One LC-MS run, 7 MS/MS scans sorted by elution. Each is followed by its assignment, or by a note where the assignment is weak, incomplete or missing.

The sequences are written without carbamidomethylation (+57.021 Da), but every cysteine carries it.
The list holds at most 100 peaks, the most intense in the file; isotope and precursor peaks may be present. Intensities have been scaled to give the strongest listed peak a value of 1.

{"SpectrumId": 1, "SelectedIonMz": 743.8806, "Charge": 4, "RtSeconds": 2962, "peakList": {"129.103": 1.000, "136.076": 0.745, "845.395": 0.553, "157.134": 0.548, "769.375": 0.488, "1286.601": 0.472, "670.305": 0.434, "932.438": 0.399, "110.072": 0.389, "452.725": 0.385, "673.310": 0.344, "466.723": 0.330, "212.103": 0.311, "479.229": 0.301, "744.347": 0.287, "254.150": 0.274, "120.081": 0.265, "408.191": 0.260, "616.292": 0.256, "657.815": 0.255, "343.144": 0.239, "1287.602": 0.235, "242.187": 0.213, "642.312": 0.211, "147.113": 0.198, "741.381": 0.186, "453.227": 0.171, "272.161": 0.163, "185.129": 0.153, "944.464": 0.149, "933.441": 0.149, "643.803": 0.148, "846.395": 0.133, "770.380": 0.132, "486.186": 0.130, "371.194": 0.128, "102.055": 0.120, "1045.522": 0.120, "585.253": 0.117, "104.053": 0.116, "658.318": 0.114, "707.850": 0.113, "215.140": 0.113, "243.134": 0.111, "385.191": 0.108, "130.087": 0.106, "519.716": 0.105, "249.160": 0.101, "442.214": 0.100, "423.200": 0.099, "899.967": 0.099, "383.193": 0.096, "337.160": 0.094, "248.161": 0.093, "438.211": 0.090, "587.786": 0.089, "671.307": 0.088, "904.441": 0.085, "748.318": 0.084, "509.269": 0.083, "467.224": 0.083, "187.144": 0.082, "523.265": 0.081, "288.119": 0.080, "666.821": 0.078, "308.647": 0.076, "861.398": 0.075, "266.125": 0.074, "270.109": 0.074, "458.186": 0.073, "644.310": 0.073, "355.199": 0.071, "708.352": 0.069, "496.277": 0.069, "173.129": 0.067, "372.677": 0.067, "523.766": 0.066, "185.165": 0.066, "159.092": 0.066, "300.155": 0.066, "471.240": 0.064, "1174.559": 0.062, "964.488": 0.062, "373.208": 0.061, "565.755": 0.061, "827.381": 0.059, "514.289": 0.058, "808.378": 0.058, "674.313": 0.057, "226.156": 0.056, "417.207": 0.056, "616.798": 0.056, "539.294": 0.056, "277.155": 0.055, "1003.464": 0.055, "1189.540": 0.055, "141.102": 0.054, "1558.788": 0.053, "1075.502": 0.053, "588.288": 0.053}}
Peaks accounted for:
ion	m/z
y(1)	147.113
y(2)	248.161
y(3)	408.191
y(4)	479.229
y(5)	616.292
y(5)^2	308.647
y(6)	673.310
y(6)^2	337.160
y(7)^2	372.677
y(8)	845.395
y(8)^2	423.200
y(9)	944.464
y(10)	1075.502
y(11)	1189.540
y(12)	1286.601
y(12)^2	643.803
y(13)^2	707.850
y(17)^2	899.967
y(18)^2	964.488
b(2)	185.129
b(6)	670.305
b(7)	769.375
b(7)^2	385.191
b(8)	932.438
b(8)^2	466.723
b(9)	1045.522
b(9)^2	523.265
b(10)	1174.559
b(10)^2	587.786
b(12)^2	666.821
y(1)-H2O	129.103
y(1)-NH3	130.087
y(8)-H2O	827.381
b(12)-H2O^2	657.815
a(2)	157.134
a(6)	642.312
a(7)	741.381
a(8)	904.441
int. TL-CO	187.144
int. PN	212.103
int. TL	215.140
int. KP	226.156
int. LK	242.187
int. LE	243.134
int. YL-CO	249.160
int. GTL-H2O	254.150
int. AGH	266.125
int. EGT-H2O	270.109
int. GTL	272.161
int. YL	277.155
int. EGT	288.119
int. LEG	300.155
int. PNM	343.144
int. PNMV	442.214
int. KPNM	471.240
int. ND[-18.0106]HH	486.186
E immonium	102.055
M immonium	104.053
H immonium	110.072
Y immonium	136.076
b(8)^2 13C	467.224
b(9)^2 13C	523.766
b(10)^2 13C	588.288
y(12)^2 13C	644.310
b(12)-H2O^2 13C	658.318
b(6) 13C	671.307
y(6) 13C	674.313
y(13)^2 13C	708.352
b(7) 13C	770.380
y(8) 13C	846.395
b(8) 13C	933.441
y(12) 13C	1287.602
Proposed peptides:
1. ALND[-18.0106]HHVYLEGTLLKPNMVTAGHACTK: 85%
PTMs: dehydration on D4
Cleavages seen: 20 of 26

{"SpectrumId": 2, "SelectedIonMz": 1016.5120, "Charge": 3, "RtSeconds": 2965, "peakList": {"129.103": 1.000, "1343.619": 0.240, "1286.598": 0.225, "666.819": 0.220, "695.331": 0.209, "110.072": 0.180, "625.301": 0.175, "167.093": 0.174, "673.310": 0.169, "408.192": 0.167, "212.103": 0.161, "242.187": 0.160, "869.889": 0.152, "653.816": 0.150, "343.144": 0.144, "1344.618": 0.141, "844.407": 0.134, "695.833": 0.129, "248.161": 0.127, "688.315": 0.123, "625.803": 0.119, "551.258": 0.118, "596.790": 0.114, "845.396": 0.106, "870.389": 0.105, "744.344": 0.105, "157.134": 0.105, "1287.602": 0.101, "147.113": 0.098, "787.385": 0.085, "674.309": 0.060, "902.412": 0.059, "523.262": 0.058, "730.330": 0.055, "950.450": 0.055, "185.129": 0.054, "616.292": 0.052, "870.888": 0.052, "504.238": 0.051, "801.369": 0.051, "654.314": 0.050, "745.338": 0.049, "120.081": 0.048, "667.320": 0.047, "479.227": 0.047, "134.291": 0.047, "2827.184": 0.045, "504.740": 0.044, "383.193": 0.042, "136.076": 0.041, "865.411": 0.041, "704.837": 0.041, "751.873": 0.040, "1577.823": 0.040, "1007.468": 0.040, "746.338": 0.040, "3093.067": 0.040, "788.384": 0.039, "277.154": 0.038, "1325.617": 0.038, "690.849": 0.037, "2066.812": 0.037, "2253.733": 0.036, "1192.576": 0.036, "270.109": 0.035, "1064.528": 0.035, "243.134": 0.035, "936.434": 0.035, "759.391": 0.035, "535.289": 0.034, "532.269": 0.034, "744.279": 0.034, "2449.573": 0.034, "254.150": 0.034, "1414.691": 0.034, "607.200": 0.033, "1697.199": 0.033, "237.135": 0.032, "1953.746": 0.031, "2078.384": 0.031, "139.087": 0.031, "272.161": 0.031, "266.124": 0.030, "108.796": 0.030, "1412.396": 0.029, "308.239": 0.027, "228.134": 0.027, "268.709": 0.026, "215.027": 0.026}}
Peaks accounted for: -
Proposed peptides: no confident match

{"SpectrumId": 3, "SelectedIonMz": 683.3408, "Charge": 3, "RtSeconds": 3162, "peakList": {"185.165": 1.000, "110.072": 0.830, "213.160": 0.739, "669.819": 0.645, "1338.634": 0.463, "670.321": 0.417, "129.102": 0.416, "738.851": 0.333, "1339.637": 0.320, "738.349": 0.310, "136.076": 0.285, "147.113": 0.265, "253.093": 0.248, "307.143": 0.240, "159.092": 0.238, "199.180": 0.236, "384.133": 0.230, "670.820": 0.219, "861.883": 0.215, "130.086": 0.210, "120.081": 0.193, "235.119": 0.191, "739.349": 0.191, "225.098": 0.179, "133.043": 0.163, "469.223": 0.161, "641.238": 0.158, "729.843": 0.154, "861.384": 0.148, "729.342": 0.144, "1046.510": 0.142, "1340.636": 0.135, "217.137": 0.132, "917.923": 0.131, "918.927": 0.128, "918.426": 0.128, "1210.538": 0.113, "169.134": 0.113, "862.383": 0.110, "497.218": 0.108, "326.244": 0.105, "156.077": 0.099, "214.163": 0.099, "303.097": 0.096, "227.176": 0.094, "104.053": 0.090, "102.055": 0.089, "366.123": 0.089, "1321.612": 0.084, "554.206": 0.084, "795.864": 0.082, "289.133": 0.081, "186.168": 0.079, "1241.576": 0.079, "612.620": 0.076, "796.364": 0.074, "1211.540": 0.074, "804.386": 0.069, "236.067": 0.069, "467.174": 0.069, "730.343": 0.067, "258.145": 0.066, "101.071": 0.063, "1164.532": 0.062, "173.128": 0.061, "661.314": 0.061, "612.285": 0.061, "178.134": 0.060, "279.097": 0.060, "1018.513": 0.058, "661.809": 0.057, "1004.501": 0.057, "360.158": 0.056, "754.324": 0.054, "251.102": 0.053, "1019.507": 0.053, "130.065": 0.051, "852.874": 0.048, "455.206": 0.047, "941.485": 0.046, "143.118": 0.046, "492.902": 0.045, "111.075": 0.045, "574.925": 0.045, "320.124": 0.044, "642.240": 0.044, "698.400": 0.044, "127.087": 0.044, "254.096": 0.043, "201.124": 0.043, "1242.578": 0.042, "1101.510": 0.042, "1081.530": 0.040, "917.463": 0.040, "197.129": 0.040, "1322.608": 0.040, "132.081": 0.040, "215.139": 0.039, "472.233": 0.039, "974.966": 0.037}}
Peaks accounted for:
ion	m/z
y(1)	147.113
y(2)	307.143
y(3)	467.174
y(4)	554.206
y(5)	641.238
y(6)	754.324
y(10)	1241.576
y(11)	1338.634
y(11)^2	669.819
y(12)^2	738.349
y(13)^2	795.864
y(14)^2	861.384
y(15)^2	917.923
b(2)	213.160
b(3)	326.244
y(1)-H2O	129.102
y(1)-NH3	130.086
y(2)-H2O	289.133
y(10)-H2O^2	612.285
y(11)-NH3	1321.612
y(12)-H2O^2	729.342
y(12)-NH3^2	729.843
y(14)-NH3^2	852.874
a(2)	185.165
int. LS-CO	173.128
int. LI-CO	199.180
int. LS	201.124
int. DH-CO	225.098
int. LI	227.176
int. HP	235.119
int. DH	253.093
int. IMD	360.158
int. MDH	384.133
int. PSMR	472.233
int. IMDH	497.218
int. PSMRIL	698.400
M immonium	104.053
H immonium	110.072
C(cam) immonium	133.043
H immonium 13C	111.075
a(2) 13C	186.168
b(2) 13C	214.163
int. DH 13C	254.096
y(5) 13C	642.240
y(11)^2 13C	670.321
y(11)^2 13C2	670.820
y(12)-NH3^2 13C	730.343
y(12)^2 13C	738.851
y(12)^2 13C2	739.349
y(13)^2 13C	796.364
y(14)^2 13C	861.883
y(14)^2 13C2	862.383
y(15)^2 13C	918.426
y(15)^2 13C2	918.927
y(10) 13C	1242.578
y(11)-NH3 13C	1322.608
y(11) 13C	1339.637
y(11) 13C2	1340.636
Proposed peptides:
1. VLIMDHPSMRILSSCCK picked at isotope +1: 99%
PTMs: only the fixed ones
Cleavages seen: 12 of 16

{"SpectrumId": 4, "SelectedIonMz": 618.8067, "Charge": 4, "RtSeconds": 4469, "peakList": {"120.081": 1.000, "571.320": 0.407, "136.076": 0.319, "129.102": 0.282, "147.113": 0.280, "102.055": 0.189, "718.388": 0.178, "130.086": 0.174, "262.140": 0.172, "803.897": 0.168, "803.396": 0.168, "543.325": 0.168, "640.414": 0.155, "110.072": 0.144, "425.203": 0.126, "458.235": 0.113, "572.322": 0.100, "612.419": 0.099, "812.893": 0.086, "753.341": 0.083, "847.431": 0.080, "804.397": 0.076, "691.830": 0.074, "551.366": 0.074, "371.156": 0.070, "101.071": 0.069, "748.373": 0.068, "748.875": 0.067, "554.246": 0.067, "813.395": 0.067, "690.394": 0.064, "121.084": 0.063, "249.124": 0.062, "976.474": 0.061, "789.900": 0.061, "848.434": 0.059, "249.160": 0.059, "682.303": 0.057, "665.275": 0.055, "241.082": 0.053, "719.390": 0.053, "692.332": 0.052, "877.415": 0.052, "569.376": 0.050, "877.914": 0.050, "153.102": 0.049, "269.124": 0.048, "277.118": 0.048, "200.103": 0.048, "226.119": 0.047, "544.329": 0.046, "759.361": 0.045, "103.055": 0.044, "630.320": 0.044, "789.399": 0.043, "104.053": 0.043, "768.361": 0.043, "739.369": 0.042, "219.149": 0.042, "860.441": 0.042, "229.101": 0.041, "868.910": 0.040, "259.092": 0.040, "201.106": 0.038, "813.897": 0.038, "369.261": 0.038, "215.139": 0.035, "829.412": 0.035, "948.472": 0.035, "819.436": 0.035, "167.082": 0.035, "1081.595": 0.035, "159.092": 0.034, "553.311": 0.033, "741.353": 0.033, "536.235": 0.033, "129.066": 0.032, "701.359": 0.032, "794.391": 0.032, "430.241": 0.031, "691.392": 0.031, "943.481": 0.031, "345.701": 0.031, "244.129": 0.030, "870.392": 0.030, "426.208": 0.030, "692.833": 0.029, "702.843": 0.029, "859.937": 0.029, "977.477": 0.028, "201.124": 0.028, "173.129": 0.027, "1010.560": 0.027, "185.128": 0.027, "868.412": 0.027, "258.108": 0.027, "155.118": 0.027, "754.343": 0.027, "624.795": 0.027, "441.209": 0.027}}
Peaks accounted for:
ion	m/z
y(1)	147.113
y(2)	262.140
y(3)	425.203
y(4)	554.246
y(5)	682.303
y(6)	753.341
y(12)^2	691.830
y(13)^2	748.373
y(14)^2	812.893
y(15)^2	877.415
b(4)	458.235
b(5)	571.320
b(6)	718.388
b(7)	847.431
b(8)	976.474
b(14)^2	803.396
b(15)^2	859.937
y(1)-H2O	129.102
y(1)-NH3	130.086
y(2)-H2O	244.129
y(4)-H2O	536.235
y(5)-NH3	665.275
y(13)-H2O^2	739.369
y(15)-H2O^2	868.412
y(15)-NH3^2	868.910
b(2)-NH3	269.124
b(4)-NH3	441.209
b(5)-H2O	553.311
b(6)-NH3	701.359
b(7)-H2O	829.412
b(14)-H2O^2	794.391
a(1)	102.055
a(4)	430.241
a(5)	543.325
a(6)	690.394
a(7)	819.436
a(8)	948.472
int. IS-CO	173.129
int. AL	185.128
int. AQ	200.103
int. IS	201.124
int. EE-H2O	241.082
int. FE-CO	249.124
int. QE	258.108
int. EE	259.092
int. FE	277.118
Q immonium	101.071
F immonium	120.081
Y immonium	136.076
F immonium 13C	121.084
y(3) 13C	426.208
a(5) 13C	544.329
b(5) 13C	572.322
a(6) 13C	691.392
y(12)^2 13C	692.332
y(12)^2 13C2	692.833
b(6) 13C	719.390
y(13)^2 13C	748.875
y(6) 13C	754.343
b(14)^2 13C	803.897
b(14)^2 13C2	804.397
y(14)^2 13C	813.395
y(14)^2 13C2	813.897
b(7) 13C	848.434
b(15)^2 13C	860.441
y(15)^2 13C	877.914
b(8) 13C	977.477
Proposed peptides:
1. ERTALFEEISRSGELAQEYDK picked at isotope +1: 99%
PTMs: none
Cleavages seen: 13 of 20

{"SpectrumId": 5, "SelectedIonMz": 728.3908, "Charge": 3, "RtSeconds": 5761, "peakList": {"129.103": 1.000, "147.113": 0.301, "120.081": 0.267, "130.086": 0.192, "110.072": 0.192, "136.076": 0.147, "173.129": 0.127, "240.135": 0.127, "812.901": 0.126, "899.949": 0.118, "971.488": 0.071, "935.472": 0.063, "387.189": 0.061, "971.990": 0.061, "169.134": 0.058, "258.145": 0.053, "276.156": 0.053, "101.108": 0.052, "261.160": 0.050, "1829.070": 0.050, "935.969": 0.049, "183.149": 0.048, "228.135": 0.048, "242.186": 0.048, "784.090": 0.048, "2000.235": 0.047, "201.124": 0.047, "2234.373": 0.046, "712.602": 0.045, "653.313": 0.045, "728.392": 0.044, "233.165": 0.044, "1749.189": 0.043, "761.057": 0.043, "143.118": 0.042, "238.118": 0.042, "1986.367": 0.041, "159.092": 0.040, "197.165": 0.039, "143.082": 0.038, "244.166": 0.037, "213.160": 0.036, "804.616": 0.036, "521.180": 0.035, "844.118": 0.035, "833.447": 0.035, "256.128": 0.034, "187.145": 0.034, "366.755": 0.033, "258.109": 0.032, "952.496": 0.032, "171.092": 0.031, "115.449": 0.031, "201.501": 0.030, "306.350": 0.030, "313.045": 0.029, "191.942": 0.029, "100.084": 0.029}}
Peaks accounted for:
ion	m/z
y(1)	147.113
y(2)	276.156
y(5)	653.313
y(16)^2	899.949
y(17)^2	935.472
b(2)	242.186
y(1)-H2O	129.103
y(1)-NH3	130.086
y(2)-H2O	258.145
y(3)-H2O	387.189
a(1)	101.108
int. AAD	258.109
F immonium	120.081
y(17)^2 13C	935.969
Proposed peptides:
1. KLAADAGTFLSRAVQFTEEK picked at isotope +1: 90%
PTMs: none
Cleavages seen: 6 of 19

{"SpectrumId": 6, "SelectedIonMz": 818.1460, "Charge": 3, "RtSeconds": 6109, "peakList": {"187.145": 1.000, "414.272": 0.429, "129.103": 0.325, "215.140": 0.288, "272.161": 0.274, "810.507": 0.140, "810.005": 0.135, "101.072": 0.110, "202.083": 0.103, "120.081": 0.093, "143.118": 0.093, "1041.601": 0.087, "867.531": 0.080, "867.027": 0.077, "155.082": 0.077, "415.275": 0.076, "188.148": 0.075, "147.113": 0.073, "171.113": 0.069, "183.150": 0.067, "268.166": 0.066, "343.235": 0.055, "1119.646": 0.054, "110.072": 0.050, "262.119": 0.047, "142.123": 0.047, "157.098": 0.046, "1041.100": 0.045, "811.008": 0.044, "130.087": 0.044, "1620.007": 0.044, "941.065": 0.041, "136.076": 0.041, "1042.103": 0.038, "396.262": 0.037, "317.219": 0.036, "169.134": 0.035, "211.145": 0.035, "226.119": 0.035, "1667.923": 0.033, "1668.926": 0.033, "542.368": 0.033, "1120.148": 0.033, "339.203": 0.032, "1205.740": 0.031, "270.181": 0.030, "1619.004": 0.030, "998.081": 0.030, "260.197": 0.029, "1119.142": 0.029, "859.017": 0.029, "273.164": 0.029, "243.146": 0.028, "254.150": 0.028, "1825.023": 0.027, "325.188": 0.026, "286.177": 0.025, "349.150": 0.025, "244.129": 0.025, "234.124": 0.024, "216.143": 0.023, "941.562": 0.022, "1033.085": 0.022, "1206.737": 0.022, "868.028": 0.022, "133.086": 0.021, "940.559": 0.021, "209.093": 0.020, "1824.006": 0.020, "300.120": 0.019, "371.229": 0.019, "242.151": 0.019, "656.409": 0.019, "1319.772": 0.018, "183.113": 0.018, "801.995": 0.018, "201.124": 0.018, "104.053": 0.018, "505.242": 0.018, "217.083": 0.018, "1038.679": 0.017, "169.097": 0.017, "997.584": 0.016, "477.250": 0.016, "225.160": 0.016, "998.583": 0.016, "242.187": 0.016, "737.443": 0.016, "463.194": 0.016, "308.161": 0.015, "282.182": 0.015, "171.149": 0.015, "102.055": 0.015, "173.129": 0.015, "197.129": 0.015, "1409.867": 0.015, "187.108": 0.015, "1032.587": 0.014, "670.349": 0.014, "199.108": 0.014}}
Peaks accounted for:
ion	m/z
y(1)	147.113
y(2)	260.197
y(3)	317.219
y(4)	414.272
y(5)	542.368
y(6)	656.409
y(9)	1038.679
y(14)	1619.004
y(14)^2	810.005
y(15)^2	867.027
y(16)^2	940.559
y(17)^2	997.584
y(18)^2	1041.100
y(20)^2	1119.142
b(2)	215.140
b(3)	272.161
b(4)	371.229
y(1)-H2O	129.103
y(1)-NH3	130.087
y(2)-H2O	242.187
y(4)-H2O	396.262
y(18)-NH3^2	1032.587
b(2)-H2O	197.129
b(3)-H2O	254.150
a(2)	187.145
a(4)	343.235
int. IG-CO	143.118
int. PG	155.082
int. GV	157.098
int. VS-H2O	169.097
int. IG	171.113
int. PL-CO	183.150
int. VS	187.108
int. SN	202.083
int. PL	211.145
int. GVS-H2O	226.119
int. NF-CO	234.124
int. LQ	242.151
int. NK	243.146
int. GVS	244.129
int. NF	262.119
int. PGL	268.166
int. IGV	270.181
int. NPL	325.188
int. PLQ	339.203
int. SNF	349.150
int. SNFN	463.194
Q immonium	101.072
E immonium	102.055
F immonium	120.081
a(2) 13C	188.148
b(2) 13C	216.143
b(3) 13C	273.164
y(4) 13C	415.275
y(14)^2 13C	810.507
y(14)^2 13C2	811.008
y(15)^2 13C	867.531
y(15)^2 13C2	868.028
y(16)^2 13C	941.065
y(16)^2 13C2	941.562
y(17)^2 13C	998.081
y(17)^2 13C2	998.583
y(18)-NH3^2 13C	1033.085
y(18)^2 13C	1041.601
y(18)^2 13C2	1042.103
y(20)^2 13C	1119.646
y(20)^2 13C2	1120.148
y(14) 13C	1620.007
Proposed peptides:
1. TIGVSNFNPLQIERILNKPGLK picked at isotope +1: 99%
PTMs: none
Cleavages seen: 14 of 21

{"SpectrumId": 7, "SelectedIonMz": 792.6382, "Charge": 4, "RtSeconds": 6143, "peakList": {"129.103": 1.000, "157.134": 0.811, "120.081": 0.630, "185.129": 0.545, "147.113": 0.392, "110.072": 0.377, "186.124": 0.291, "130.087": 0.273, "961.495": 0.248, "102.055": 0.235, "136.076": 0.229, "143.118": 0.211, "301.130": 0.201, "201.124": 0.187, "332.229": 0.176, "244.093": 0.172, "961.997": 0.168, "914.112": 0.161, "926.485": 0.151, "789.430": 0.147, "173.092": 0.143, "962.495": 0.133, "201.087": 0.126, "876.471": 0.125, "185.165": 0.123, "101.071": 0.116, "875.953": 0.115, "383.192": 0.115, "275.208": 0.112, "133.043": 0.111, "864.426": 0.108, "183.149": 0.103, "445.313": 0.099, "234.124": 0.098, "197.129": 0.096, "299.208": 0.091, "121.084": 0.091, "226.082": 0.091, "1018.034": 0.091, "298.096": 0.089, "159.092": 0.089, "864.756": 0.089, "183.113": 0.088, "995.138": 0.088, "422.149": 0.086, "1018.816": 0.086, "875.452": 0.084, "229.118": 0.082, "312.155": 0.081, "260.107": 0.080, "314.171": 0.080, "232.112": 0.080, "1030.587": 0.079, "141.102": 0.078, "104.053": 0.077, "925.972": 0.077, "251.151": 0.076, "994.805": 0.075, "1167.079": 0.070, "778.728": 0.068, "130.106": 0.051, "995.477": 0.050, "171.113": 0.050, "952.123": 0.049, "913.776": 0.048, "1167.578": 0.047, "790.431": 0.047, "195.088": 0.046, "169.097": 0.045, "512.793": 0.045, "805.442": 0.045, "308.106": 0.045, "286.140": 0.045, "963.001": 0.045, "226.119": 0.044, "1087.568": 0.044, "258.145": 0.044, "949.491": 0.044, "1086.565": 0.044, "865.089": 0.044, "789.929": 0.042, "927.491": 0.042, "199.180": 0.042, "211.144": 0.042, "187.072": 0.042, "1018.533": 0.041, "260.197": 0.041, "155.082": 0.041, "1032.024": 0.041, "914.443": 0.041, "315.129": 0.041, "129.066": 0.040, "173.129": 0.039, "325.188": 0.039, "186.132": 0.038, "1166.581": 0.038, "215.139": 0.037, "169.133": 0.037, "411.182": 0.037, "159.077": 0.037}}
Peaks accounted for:
ion	m/z
y(1)	147.113
y(2)	275.208
y(3)	332.229
y(4)	445.313
y(8)	805.442
y(9)	876.471
y(15)^2	789.430
y(17)^2	875.452
y(18)^2	925.972
y(19)^2	961.495
y(20)^2	1018.034
y(21)^2	1086.565
y(22)^2	1166.581
y(24)^3	864.426
b(2)	185.129
b(3)	314.171
y(1)-H2O	129.103
y(1)-NH3	130.087
a(2)	157.134
int. VA-CO	143.118
int. AT-H2O	155.082
int. TG	159.077
int. VA	171.113
int. AT	173.092
int. GK	186.124
int. AE	201.087
int. EN-H2O	226.082
int. CV-CO	232.112
int. EN	244.093
int. HL	251.151
int. VAS	258.145
int. CV	260.107
int. CH	298.096
int. LGK	299.208
int. FC	308.106
int. AEN	315.129
int. CHL	411.182
int. NFC	422.149
E immonium	102.055
M immonium	104.053
H immonium	110.072
F immonium	120.081
C(cam) immonium	133.043
F immonium 13C	121.084
y(1)-H2O 13C	130.106
b(2) 13C	186.132
y(15)^2 13C	789.929
y(15)^2 13C2	790.431
y(24)^3 13C	864.756
y(24)^3 13C2	865.089
y(17)^2 13C	875.953
y(19)^2 13C	961.997
y(19)^2 13C2	962.495
y(19)^2 13C3	963.001
y(20)^2 13C	1018.533
y(22)^2 13C	1167.079
y(22)^2 13C2	1167.578
Proposed peptides:
1. LAENFCVCHLATGDMLRAMVASGSELGKK picked at isotope +2: 80%
2. LAEN[+0.9840]FCVCHLATGDMLRAMVASGSELGKK picked at isotope +1: 20%

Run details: The material is from Mus musculus. Sample details: fraction: SAX fraction pH 3. For digestion, trypsin was used. Acquired with HCD fragmentation.